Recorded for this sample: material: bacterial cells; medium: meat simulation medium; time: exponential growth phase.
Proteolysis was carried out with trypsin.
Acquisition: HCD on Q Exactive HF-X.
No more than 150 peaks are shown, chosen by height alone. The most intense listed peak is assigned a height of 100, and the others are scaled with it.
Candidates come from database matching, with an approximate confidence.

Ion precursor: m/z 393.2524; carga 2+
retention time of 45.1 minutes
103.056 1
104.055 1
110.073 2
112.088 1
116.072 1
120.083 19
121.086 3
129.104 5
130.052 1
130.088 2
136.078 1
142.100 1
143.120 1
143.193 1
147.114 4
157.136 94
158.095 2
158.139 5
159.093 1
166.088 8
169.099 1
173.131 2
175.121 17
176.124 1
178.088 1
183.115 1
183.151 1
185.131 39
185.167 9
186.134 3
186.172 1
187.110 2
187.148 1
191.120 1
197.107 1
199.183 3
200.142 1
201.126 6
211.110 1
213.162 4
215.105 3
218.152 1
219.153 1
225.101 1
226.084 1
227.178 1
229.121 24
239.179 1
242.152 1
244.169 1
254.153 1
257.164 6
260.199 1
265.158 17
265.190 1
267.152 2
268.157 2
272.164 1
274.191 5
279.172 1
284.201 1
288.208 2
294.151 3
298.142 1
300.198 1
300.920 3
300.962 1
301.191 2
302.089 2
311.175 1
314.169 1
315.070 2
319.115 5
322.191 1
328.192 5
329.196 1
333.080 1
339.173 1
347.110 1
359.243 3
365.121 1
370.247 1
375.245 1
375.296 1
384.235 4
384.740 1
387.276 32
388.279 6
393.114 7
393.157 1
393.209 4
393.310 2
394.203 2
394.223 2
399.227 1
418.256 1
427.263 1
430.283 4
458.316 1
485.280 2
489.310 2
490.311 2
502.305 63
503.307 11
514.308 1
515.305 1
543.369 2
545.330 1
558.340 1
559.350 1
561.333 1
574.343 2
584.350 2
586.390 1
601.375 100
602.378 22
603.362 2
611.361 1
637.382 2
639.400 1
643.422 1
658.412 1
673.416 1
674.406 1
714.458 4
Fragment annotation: 112.088 (immonium R-17), 157.136 (a2), 158.095 (y1-17), 158.139 (a2 isotope), 175.121 (y1), 176.124 (y1 isotope), 185.131 (b2), 185.167 (LV-28 internal), 186.134 (b2 isotope), 186.172 (LV-28 internal isotope), 187.110 (VD-28 internal), 201.126 (DI-28 internal), 213.162 (LV internal), 215.105 (VD internal), 229.121 (DI internal), 257.164 (y2-17), 274.191 (y2), 284.201 (b3), 301.191 (y5(2+)), 328.192 (LVD internal), 329.196 (LVD internal isotope), 370.247 (y3-17), 387.276 (y3), 388.279 (y3 isotope), 399.227 (b4), 427.263 (VDIV internal), 485.280 (y4-17), 502.305 (y4), 503.307 (y4 isotope), 584.350 (y5-17), 601.375 (y5), 602.378 (y5 isotope), 714.458 (y6)
Top candidate: ALVDIVR
Chance of being right: 99%
Lower-ranked matches: nothing close
Precursor error: +12.2 ppm
Backbone bonds with an ion: 6 of 6
Measured neutral mass: 784.490 Da
Order not shown by the fragments: none